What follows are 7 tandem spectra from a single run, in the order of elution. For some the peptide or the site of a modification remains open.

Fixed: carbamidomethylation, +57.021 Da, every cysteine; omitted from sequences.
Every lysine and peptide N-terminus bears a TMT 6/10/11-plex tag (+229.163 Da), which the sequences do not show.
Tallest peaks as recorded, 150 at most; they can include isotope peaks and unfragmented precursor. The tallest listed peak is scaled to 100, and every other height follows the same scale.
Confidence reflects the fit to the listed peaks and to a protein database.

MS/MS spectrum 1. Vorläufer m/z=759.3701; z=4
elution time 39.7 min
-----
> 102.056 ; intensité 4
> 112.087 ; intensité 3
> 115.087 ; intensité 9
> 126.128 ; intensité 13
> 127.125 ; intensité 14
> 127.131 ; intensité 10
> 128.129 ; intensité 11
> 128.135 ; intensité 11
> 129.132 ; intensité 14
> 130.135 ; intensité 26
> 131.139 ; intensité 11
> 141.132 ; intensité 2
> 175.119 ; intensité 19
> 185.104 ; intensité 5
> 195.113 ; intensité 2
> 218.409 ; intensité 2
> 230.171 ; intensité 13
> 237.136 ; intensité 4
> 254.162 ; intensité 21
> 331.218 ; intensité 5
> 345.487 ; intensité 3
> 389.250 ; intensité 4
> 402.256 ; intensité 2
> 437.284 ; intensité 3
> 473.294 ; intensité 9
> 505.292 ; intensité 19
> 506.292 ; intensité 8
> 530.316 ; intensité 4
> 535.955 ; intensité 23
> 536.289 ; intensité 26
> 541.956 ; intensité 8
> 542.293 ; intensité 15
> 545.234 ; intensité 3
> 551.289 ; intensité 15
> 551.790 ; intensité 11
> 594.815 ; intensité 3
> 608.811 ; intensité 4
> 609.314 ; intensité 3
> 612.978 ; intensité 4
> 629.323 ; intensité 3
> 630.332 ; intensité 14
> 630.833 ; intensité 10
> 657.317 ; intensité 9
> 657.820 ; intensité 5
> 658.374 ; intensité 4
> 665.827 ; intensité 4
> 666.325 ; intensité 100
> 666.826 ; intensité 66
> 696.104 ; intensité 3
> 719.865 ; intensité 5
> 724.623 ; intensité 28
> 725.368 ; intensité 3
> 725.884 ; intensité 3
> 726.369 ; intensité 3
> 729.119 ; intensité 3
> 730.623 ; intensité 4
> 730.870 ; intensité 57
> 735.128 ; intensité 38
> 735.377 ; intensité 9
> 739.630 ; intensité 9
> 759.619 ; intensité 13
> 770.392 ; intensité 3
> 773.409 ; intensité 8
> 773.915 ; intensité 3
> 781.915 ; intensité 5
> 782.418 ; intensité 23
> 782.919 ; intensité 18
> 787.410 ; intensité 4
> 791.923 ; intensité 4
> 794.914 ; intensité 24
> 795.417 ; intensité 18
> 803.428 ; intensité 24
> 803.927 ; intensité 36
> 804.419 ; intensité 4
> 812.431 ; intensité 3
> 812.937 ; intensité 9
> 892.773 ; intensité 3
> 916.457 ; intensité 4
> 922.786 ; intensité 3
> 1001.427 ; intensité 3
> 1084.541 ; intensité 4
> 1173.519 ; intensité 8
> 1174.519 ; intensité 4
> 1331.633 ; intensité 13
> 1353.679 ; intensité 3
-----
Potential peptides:
1. TAAGQEESGRDPRPAT(+79.97)PSGGREETLR (prob. 95%)
Molecular formula: C117[13C]4H202N40[15N]O48P
Bond coverage: 12 of 25
Source protein: Cystin-1 (Cys1, Q8R4T1)
Neutral mass: 3033.451 Da
Peak annotations: 666.325 -> b11²⁺; 666.826 -> b11²⁺ iso1; 130.135 -> reporter; 175.119 -> y1; 551.289 -> y10²⁺; 129.132 -> reporter; 127.125 -> reporter; 230.171 -> intact tag; 1331.633 -> b11; 126.128 -> reporter; 128.129 -> reporter; 128.135 -> reporter; 551.790 -> y10²⁺ iso1; 131.139 -> reporter; 127.131 -> reporter; 657.317 -> b11-H2O²⁺; 473.294 -> b3; 331.218 -> b1; 657.820 -> b11-H2O²⁺ iso1; 787.410 -> b6; 1084.541 -> y10-NH3; 916.457 -> b7; 102.056 -> imm E; 658.374 -> b5; 389.250 -> y3; 608.811 -> b10²⁺; 530.316 -> b4; 112.087 -> imm R-NH3; 770.392 -> b6-NH3; 629.323 -> y5-H2O; 609.314 -> b10²⁺ iso1; 402.256 -> b2

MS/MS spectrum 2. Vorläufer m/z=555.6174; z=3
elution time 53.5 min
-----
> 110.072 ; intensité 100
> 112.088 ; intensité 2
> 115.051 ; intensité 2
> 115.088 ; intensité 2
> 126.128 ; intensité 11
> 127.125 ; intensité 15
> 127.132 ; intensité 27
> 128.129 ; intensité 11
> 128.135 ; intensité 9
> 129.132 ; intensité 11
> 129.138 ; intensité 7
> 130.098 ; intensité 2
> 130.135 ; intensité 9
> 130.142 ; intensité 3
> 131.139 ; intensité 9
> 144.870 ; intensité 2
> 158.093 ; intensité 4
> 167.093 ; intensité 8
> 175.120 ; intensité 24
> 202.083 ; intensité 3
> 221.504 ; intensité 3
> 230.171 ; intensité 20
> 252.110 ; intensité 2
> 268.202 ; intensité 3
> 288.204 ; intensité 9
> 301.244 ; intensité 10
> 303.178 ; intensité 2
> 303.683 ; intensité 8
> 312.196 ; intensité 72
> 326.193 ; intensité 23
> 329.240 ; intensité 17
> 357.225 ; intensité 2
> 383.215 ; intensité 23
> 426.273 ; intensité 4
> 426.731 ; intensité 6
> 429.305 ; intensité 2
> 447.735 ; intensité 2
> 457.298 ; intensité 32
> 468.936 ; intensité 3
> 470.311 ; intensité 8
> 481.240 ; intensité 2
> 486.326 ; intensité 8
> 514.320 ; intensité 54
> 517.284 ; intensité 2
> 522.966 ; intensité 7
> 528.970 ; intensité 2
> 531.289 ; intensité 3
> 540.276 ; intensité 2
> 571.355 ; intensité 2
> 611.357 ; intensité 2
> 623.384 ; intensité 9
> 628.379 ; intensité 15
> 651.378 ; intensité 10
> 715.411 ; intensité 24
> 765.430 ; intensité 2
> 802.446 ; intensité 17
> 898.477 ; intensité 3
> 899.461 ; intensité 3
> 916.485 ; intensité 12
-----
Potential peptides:
1. VQGHNSSGTLS(+79.97)IR (prob. 80%)
2. VQGHNSSGT(+79.97)LSIR (prob. 15%)
Source protein: Astrotactin-1 (Astn1, Q61137)
Neutral mass: 1663.830 Da
Peak annotations (first sequence): 110.072 -> imm H; 514.320 -> b3; 457.298 -> b2; 127.132 -> reporter; 175.120 -> y1; 715.411 -> y7-H3PO4; 326.193 -> b4²⁺; 383.215 -> b5²⁺; 230.171 -> intact tag; 329.240 -> b1; 802.446 -> y8-H3PO4; 628.379 -> y6-H3PO4; 127.125 -> reporter; 916.485 -> y9-H3PO4; 128.129 -> reporter; 126.128 -> reporter; 129.132 -> reporter; 651.378 -> b4; 301.244 -> a1; 128.135 -> reporter; 130.135 -> reporter; 623.384 -> a4; 131.139 -> reporter; 288.204 -> y2; 470.311 -> y4-H3PO4; 486.326 -> a3; 129.138 -> reporter; 426.731 -> b6²⁺; 158.093 -> y1-NH3; 130.142 -> reporter; 202.083 -> int. NS; 112.088 -> imm R-NH3; 357.225 -> y3-H3PO4; 765.430 -> b5; 540.276 -> b9-H2O²⁺; 252.110 -> int. HN; 429.305 -> a2; 571.355 -> y5-H3PO4

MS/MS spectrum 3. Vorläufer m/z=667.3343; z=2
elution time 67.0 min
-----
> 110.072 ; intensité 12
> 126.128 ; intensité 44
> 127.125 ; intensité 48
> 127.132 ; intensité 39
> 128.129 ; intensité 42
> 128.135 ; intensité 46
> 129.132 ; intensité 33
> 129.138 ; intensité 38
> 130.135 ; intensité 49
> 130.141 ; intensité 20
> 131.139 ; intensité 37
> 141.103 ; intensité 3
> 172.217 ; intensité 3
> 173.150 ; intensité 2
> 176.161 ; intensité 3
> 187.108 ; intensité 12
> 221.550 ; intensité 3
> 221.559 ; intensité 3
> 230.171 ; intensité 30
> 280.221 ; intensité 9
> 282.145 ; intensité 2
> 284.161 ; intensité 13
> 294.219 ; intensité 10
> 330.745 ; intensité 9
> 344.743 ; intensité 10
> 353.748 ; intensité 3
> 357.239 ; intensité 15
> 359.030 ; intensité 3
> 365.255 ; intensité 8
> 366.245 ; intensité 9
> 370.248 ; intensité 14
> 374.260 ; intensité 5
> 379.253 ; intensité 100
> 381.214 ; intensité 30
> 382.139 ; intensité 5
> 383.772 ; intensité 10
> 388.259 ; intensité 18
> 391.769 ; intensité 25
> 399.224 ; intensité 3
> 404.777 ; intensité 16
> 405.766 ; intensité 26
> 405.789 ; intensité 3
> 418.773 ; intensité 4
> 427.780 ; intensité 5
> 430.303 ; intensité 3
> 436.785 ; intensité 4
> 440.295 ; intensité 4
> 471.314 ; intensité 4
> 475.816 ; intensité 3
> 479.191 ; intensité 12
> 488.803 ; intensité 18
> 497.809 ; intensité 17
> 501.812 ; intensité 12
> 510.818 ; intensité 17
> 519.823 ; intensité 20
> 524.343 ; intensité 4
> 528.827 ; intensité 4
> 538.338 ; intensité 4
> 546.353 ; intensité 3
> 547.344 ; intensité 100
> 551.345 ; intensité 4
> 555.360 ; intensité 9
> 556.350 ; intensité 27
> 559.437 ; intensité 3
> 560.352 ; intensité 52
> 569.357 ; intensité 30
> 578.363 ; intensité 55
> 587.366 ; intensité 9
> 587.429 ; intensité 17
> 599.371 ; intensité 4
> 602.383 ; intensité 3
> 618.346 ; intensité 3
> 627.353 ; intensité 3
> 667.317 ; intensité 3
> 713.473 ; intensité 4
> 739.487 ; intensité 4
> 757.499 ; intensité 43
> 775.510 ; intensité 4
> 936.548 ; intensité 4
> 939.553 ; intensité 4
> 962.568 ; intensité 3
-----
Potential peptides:
1. KTS(+79.97)PPS(+79.97)V (prob. 98%)
Molecular formula: C47[13C]8H96N10[15N]2O21P2
Bond coverage: 3 of 6
Source protein: Puromycin-sensitive aminopeptidase (Npepps, Q11011)
Neutral mass: 1332.654 Da
Peak annotations: 130.135 -> reporter; 127.125 -> reporter; 128.135 -> reporter; 126.128 -> reporter; 757.499 -> b3-H3PO4; 128.129 -> reporter; 127.132 -> reporter; 129.138 -> reporter; 131.139 -> reporter; 129.132 -> reporter; 230.171 -> intact tag; 381.214 -> y4-H3PO4; 130.141 -> reporter; 587.429 -> b1; 284.161 -> y3-H3PO4; 479.191 -> y4; 187.108 -> y2-H3PO4; 382.139 -> y3; 427.780 -> b4-H3PO4²⁺; 618.346 -> precursor-H3PO4²⁺; 559.437 -> a1

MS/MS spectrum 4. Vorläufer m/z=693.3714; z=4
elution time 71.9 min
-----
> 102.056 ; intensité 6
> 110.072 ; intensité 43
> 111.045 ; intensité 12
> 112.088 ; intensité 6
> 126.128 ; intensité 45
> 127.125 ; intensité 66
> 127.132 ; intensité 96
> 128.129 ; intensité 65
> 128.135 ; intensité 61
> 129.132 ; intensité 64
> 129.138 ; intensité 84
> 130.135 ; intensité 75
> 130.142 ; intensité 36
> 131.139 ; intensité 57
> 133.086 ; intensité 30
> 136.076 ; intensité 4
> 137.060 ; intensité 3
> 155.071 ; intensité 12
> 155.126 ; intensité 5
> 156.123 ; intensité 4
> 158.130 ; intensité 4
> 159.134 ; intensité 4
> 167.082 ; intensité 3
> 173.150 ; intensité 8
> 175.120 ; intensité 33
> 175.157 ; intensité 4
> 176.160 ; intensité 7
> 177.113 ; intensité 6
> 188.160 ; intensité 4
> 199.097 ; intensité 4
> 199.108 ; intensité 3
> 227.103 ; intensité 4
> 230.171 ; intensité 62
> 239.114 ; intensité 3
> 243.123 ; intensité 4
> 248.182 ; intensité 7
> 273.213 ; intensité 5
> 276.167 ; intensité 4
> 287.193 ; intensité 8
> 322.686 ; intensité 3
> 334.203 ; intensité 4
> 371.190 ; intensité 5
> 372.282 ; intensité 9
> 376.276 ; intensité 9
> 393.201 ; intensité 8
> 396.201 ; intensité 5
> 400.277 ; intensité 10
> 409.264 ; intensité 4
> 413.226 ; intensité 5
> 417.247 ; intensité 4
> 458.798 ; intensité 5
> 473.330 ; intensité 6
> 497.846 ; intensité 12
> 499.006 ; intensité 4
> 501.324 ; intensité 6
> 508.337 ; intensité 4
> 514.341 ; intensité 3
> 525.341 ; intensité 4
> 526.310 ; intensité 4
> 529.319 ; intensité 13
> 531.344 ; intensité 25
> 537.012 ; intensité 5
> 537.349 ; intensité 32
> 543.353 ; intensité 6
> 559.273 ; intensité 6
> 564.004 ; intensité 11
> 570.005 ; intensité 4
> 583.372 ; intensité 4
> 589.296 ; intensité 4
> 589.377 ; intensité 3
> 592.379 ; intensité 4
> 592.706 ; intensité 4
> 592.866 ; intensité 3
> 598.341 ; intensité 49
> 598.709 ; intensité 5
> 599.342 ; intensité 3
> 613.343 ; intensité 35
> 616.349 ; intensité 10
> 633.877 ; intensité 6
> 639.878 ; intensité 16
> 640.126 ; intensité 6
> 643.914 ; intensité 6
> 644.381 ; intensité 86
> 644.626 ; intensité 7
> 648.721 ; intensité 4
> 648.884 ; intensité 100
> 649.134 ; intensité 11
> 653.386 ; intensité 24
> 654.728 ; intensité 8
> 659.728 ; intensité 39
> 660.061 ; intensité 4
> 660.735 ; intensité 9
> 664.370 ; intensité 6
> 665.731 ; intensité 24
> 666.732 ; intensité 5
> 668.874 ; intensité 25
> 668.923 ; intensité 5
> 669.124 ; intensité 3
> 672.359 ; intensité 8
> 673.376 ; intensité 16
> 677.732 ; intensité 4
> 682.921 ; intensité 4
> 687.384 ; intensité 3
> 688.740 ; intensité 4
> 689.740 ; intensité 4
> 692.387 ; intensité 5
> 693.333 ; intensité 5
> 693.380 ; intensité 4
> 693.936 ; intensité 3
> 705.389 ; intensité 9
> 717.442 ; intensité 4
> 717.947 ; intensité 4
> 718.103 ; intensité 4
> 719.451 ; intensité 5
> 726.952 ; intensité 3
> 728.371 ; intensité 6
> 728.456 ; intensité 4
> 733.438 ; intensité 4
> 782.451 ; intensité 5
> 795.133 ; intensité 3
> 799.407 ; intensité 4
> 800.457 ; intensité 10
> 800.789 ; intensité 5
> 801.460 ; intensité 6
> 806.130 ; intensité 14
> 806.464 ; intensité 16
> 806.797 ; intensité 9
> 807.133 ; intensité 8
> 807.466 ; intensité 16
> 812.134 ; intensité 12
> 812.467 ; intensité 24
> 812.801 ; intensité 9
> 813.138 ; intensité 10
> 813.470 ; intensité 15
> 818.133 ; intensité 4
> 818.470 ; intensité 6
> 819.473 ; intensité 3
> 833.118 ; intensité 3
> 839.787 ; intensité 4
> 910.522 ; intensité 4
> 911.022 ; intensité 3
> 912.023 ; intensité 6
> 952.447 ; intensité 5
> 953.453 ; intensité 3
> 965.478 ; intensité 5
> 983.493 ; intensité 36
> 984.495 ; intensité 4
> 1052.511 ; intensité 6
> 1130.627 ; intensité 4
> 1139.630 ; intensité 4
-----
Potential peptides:
1. GLES(+79.97)PLKKS(+79.97)PSADSIHTR (prob. 98%)
Molecular formula: C106[13C]12H201N28[15N]3O40P2
Bond coverage: 11 of 17
Source protein: Phosphatidylinositide phosphatase SAC2 (Inpp5f, Q8CDA1)
Neutral mass: 2769.456 Da
Peak annotations: 127.132 -> reporter; 129.138 -> reporter; 130.135 -> reporter; 127.125 -> reporter; 128.129 -> reporter; 129.132 -> reporter; 230.171 -> intact tag; 128.135 -> reporter; 131.139 -> reporter; 598.341 -> b4-H3PO4; 126.128 -> reporter; 110.072 -> imm H; 983.493 -> y9; 130.142 -> reporter; 613.343 -> y5; 175.120 -> y1; 668.874 -> precursor-H3PO4⁴⁺; 529.319 -> b3; 400.277 -> b2; 372.282 -> a2; 705.389 -> y11-H3PO4²⁺; 287.193 -> b1; 112.088 -> imm R-NH3; 728.371 -> y6; 102.056 -> imm E; 501.324 -> a3; 1052.511 -> y10-H3PO4; 965.478 -> y9-H2O; 396.201 -> y3-NH3; 413.226 -> y3; 984.495 -> y9 iso1; 583.372 -> b7-H3PO4²⁺; 1130.627 -> b15-H3PO4²⁺; 799.407 -> y7; 276.167 -> y2; 526.310 -> y4; 669.124 -> precursor-H3PO4⁴⁺ iso1; 599.342 -> b4-H3PO4 iso1

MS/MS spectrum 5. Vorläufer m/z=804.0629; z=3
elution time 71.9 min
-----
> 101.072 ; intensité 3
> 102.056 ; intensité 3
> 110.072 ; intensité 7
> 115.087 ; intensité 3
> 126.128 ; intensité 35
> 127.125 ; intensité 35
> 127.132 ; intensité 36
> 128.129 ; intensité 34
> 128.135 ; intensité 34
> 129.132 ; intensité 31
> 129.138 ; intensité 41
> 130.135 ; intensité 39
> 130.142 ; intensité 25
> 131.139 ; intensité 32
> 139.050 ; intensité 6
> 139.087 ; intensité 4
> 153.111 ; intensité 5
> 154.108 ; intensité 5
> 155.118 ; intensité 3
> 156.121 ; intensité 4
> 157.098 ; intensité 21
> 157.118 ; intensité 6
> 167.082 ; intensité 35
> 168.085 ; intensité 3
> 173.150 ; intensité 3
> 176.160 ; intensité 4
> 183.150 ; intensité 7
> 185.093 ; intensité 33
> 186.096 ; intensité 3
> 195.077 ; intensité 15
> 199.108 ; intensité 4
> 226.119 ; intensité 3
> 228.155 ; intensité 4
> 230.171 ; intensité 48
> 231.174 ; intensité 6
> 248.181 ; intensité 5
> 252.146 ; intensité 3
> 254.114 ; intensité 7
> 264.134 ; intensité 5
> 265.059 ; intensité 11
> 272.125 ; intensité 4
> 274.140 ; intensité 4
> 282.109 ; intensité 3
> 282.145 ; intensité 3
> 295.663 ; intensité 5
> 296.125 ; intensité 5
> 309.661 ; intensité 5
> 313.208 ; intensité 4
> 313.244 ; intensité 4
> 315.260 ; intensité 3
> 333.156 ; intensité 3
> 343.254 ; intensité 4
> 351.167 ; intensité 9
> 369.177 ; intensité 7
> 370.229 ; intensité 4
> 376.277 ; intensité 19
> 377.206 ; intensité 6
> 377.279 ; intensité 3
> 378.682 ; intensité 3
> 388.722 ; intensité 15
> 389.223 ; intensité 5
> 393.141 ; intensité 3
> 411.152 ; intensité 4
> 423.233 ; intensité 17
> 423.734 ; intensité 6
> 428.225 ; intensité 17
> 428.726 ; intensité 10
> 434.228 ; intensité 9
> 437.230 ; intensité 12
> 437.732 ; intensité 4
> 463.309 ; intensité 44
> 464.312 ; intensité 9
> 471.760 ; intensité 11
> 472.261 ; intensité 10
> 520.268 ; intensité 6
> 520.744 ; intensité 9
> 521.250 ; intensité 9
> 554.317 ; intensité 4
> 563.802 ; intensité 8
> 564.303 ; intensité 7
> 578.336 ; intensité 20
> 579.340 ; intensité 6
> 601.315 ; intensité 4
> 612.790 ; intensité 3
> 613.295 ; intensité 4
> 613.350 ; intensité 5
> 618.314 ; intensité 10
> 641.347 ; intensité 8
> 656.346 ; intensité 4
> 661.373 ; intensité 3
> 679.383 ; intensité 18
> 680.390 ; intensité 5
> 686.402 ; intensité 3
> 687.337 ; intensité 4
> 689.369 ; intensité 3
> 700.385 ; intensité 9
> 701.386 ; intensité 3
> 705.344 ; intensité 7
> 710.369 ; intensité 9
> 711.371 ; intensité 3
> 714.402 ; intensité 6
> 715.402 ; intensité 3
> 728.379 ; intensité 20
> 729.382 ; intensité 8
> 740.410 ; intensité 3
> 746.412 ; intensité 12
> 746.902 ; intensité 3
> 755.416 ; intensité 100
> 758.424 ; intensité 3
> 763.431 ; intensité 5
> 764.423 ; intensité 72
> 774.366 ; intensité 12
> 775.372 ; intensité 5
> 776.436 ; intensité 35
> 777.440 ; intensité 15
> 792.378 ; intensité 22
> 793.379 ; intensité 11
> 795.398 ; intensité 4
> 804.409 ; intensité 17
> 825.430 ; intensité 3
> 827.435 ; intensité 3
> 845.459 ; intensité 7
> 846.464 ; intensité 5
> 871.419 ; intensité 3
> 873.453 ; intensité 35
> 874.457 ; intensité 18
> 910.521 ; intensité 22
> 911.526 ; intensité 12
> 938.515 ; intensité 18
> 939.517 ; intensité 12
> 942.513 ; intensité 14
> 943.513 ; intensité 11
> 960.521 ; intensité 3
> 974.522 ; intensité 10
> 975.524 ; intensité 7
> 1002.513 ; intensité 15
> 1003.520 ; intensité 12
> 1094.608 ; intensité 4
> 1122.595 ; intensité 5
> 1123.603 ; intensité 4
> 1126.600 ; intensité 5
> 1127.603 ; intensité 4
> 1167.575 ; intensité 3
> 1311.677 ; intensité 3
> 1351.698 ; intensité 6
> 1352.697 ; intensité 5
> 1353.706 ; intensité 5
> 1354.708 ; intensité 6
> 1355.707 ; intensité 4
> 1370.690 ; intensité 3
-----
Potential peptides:
1. M(+15.99)GPSSSPIPSPSPS(+79.97)PTDSK (prob. 99%)
Molecular formula: C94[13C]8H167N22[15N]2O38PS
Bond coverage: 13 of 18
Source protein: Protein kinase C gamma type (Prkcg, P63318)
Neutral mass: 2409.167 Da
Peak annotations: 230.171 -> intact tag; 463.309 -> y2; 129.138 -> reporter; 130.135 -> reporter; 127.132 -> reporter; 126.128 -> reporter; 776.436 -> y5; 127.125 -> reporter; 128.129 -> reporter; 128.135 -> reporter; 131.139 -> reporter; 129.132 -> reporter; 130.142 -> reporter; 792.378 -> b6; 578.336 -> y3; 728.379 -> b6-CH4SO; 376.277 -> y1; 679.383 -> y4; 938.515 -> b8-CH4SO; 423.233 -> y6-H3PO4²⁺; 777.440 -> y5 iso1; 388.722 -> y5²⁺; 1002.513 -> b8; 942.513 -> y7-H3PO4; 939.517 -> b8-CH4SO iso1; 774.366 -> b6-H2O; 1003.520 -> b8 iso1; 471.760 -> y7-H3PO4²⁺; 793.379 -> b6 iso1; 943.513 -> y7-H3PO4 iso1; 974.522 -> a8; 618.314 -> b4; 472.261 -> y7-H3PO4²⁺ iso1; 521.250 -> y7²⁺ iso1; 434.228 -> b2; 520.744 -> y7²⁺; 464.312 -> y2 iso1; 729.382 -> b6-CH4SO iso1; 563.802 -> y9-H3PO4²⁺; 641.347 -> b5-CH4SO; 369.177 -> int. PSPS; 254.114 -> int. PSS-H2O; 975.524 -> a8 iso1; 845.459 -> y6-H3PO4; 705.344 -> b5; 564.303 -> y9-H3PO4²⁺ iso1; 579.340 -> y3 iso1; 423.734 -> y6-H3PO4²⁺ iso1; 377.206 -> b1; 231.174 -> intact tag iso1; 680.390 -> y4 iso1; 775.372 -> b6-H2O iso1; 389.223 -> y5²⁺ iso1; 1122.595 -> b10-CH4SO; 1126.600 -> y9-H3PO4; 846.464 -> y6-H3PO4 iso1; 264.134 -> int. PSP-H2O; 1127.603 -> y9-H3PO4 iso1; 554.317 -> b4-CH4SO; 687.337 -> b5-H2O; 1123.603 -> b10-CH4SO iso1; 370.229 -> b2-CH4SO; 613.295 -> y9²⁺ iso1; 272.125 -> int. PSS; 377.279 -> y1 iso1; 612.790 -> y9²⁺; 282.145 -> int. PSP; 758.424 -> y5-H2O; 661.373 -> y4-H2O; 825.430 -> b7-CH4SO; 871.419 -> b7-H2O; 1370.690 -> b12

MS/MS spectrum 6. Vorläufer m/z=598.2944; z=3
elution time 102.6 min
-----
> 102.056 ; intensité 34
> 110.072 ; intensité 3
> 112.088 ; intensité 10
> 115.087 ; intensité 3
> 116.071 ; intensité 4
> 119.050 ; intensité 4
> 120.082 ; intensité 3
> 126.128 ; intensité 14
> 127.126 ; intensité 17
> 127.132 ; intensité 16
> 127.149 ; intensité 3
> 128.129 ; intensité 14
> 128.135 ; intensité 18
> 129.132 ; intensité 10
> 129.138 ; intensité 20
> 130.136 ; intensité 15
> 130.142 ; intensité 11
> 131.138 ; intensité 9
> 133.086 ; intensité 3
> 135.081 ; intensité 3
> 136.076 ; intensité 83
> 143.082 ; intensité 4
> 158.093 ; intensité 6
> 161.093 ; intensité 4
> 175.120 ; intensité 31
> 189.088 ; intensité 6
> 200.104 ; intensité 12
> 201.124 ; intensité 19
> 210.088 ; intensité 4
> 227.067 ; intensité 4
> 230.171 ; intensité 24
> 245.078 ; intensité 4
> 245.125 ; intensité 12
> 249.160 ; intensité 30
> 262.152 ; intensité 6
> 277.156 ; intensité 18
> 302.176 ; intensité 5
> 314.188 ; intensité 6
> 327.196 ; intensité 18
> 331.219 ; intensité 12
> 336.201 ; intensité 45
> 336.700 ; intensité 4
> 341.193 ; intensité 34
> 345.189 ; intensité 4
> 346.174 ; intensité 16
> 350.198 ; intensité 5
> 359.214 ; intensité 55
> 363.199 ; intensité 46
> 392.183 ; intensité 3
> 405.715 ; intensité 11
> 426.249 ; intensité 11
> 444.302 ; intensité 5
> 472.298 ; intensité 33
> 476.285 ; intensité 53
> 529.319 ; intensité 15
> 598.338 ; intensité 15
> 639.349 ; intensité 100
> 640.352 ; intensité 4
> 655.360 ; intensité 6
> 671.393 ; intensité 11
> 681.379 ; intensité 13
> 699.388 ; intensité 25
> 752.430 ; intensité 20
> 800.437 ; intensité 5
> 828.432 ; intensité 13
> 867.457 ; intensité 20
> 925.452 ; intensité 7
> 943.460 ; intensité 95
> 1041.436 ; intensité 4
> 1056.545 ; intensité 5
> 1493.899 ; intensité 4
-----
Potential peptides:
1. ELGS(+79.97)TEDIYITSR (prob. 55%)
2. ELGST(+79.97)EDIYITSR (prob. 40%)
Source protein: Disheveled-associated activator of morphogenesis 2 (Daam2, Q80U19)
Neutral mass: 1791.861 Da
Peak annotations (first sequence): 639.349 -> y5; 943.460 -> b7-H3PO4; 136.076 -> imm Y; 359.214 -> b1; 476.285 -> y4; 363.199 -> y3; 102.056 -> imm E; 472.298 -> b2; 175.120 -> y1; 249.160 -> int. IY-CO; 699.388 -> b5-H3PO4; 230.171 -> intact tag; 129.138 -> reporter; 867.457 -> y7; 752.430 -> y6; 128.135 -> reporter; 277.156 -> int. IY; 127.126 -> reporter; 346.174 -> y3-NH3; 127.132 -> reporter; 130.136 -> reporter; 529.319 -> b3; 126.128 -> reporter; 128.129 -> reporter; 828.432 -> b6-H3PO4; 245.125 -> y2-NH3; 331.219 -> a1; 130.142 -> reporter; 112.088 -> imm R-NH3; 129.132 -> reporter; 131.138 -> reporter; 189.088 -> int. TS; 158.093 -> y1-NH3; 262.152 -> y2; 444.302 -> a2; 1056.545 -> b8-H3PO4; 640.352 -> y5 iso1; 345.189 -> y3-H2O; 227.067 -> int. ED-H2O; 161.093 -> int. TS-CO; 1041.436 -> b7; 245.078 -> int. ED; 392.183 -> int. DIY

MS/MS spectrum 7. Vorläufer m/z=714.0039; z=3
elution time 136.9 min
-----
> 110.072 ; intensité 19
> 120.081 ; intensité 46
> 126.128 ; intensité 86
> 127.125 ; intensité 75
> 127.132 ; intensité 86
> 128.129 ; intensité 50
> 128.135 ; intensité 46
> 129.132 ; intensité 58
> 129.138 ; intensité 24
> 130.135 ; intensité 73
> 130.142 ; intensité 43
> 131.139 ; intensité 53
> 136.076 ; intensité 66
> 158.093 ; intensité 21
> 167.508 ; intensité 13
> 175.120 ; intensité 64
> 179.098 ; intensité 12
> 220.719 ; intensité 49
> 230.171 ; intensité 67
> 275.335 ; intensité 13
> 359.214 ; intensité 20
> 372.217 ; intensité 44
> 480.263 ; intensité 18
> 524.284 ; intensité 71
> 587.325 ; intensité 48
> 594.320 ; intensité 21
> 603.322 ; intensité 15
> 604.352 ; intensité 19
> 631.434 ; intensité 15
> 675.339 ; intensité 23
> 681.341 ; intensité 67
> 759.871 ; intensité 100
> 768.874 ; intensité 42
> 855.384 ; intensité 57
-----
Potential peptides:
1. ELDRFS(+79.97)LDSEDVYSR (prob. 99%)
Molecular formula: C86[13C]4H140N22[15N]O35P
Bond coverage: 6 of 14
Source protein: SH3 and multiple ankyrin repeat domains protein 2 (Shank2, Q80Z38)
Neutral mass: 2138.990 Da
Peak annotations: 759.871 -> b11-H3PO4²⁺; 126.128 -> reporter; 127.132 -> reporter; 127.125 -> reporter; 130.135 -> reporter; 524.284 -> y4; 230.171 -> intact tag; 681.341 -> precursor-H3PO4³⁺; 136.076 -> imm Y; 175.120 -> y1; 129.132 -> reporter; 855.384 -> y7; 131.139 -> reporter; 128.129 -> reporter; 587.325 -> b3; 120.081 -> imm F; 128.135 -> reporter; 372.217 -> b4²⁺; 130.142 -> reporter; 129.138 -> reporter; 158.093 -> y1-NH3; 594.320 -> b8-H3PO4²⁺; 359.214 -> b1; 480.263 -> b6-H3PO4²⁺

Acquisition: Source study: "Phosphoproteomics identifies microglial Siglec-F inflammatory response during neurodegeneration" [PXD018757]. The sample analysed here came from Mus musculus. The sample: method: TMT labelled, phosphopeptide enrichment, LC-MS/MS. Digestion was done with trypsin. Ion dissociation was performed by HCD.